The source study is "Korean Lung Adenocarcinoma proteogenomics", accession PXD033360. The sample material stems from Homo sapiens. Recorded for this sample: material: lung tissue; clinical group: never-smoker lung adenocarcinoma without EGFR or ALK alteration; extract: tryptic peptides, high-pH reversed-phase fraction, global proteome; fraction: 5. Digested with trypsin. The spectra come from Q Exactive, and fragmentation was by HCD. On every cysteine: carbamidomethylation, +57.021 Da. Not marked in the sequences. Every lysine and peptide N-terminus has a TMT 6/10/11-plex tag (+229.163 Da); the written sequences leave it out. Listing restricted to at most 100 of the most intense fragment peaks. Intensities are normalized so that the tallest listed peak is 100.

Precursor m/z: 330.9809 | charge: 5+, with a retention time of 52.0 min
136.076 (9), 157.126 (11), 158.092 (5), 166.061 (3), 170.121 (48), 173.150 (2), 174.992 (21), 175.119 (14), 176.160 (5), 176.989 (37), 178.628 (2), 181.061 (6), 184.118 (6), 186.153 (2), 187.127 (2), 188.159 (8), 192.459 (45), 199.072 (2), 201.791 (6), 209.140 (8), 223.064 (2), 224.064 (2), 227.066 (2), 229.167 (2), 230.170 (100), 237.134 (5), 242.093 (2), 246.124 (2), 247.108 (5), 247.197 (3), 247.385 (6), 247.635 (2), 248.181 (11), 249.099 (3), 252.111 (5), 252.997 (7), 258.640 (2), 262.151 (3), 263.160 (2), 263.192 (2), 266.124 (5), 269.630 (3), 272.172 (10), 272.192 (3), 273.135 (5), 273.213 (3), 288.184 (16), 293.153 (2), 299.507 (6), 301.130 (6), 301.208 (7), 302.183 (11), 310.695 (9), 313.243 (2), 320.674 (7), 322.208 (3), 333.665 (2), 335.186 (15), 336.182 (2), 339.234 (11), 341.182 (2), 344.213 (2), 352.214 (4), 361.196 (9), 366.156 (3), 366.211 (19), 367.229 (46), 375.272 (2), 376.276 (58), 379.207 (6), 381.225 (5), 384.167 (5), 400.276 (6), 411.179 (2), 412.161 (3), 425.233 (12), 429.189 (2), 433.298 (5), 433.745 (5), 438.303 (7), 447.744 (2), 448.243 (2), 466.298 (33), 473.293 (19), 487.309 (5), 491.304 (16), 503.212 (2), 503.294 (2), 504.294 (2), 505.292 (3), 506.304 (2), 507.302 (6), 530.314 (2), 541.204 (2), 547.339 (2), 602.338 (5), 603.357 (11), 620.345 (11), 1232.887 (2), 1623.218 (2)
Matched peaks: 136.076 is imm. Y | 184.118 is b1^2 | 201.791 is b3^3 | 230.170 is whole tag | 302.183 is b3^2 | 339.234 is a1 | 366.211 is b4^2 | 367.229 is b1 | 376.276 is y1 | 379.207 is y4^2 | 429.189 is internal HQY | 438.303 is a2 | 447.744 is b5^2 | 448.243 is b5^2+i | 466.298 is b2 | 473.293 is y2-H2O | 491.304 is y2 | 602.338 is y3-H2O | 603.357 is b3 | 620.345 is y3
Proposed sequence: HVHQYHEDK
Estimated probability: 0.99
PTMs: only the fixed ones | Theoretical neutral mass: 1649.8680 Da | Precursor error: +0.1 ppm | Cleavages seen: 8 of 8 | From protein: Endoplasmic reticulum lectin 1 (ERLEC1, Q96DZ1) | Protein positions: 361-369 | Measured neutral mass: 1649.868 Da